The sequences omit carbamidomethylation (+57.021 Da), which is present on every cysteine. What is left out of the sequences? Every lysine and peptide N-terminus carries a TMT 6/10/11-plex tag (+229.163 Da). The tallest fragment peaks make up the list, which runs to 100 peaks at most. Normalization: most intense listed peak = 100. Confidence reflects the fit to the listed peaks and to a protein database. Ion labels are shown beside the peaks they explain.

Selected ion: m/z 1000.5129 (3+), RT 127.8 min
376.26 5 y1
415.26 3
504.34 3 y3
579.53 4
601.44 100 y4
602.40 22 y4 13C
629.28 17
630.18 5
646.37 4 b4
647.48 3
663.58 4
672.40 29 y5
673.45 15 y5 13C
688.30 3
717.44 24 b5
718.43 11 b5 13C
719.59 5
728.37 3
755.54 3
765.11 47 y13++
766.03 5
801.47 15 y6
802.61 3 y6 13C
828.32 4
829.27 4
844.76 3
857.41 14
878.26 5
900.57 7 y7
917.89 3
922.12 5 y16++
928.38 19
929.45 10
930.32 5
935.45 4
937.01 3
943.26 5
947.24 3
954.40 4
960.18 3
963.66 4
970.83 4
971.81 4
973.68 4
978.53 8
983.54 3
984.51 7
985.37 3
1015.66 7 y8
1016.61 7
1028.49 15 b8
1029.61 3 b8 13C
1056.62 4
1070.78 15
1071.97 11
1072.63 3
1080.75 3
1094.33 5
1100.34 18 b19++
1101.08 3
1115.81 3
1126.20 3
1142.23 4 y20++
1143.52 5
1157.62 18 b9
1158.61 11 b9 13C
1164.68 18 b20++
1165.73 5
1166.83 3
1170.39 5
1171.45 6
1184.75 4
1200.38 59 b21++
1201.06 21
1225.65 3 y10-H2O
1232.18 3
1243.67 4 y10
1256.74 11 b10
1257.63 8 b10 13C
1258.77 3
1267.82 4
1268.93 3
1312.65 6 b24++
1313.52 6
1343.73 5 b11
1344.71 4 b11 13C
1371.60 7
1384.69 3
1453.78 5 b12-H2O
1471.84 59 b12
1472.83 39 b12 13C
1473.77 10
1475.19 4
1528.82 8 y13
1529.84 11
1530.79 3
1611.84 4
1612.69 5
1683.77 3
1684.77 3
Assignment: TDVTAPDVEVSQPGMEVDVEAPGAK 99%
Modified residues: only the fixed ones | Share of listed intensity explained: 62% | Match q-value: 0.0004 | From protein: Protein AHNAK2 (AHNAK2, Q8IVF2) | Residues: 3095-3119 | Precursor neutral mass: 2998.517 Da | Residues whose order the peaks leave open: T1-T4, P6-V8, P13-M15, E16-V17, G23-A24

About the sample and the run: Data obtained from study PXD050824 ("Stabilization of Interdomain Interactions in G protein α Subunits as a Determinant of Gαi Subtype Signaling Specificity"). Sample source (organism): Homo sapiens. The protease used was trypsin. Peptides were fragmented with CID and the spectra were recorded on Orbitrap Fusion. Expect fragment mass errors of up to 0.5 m/z.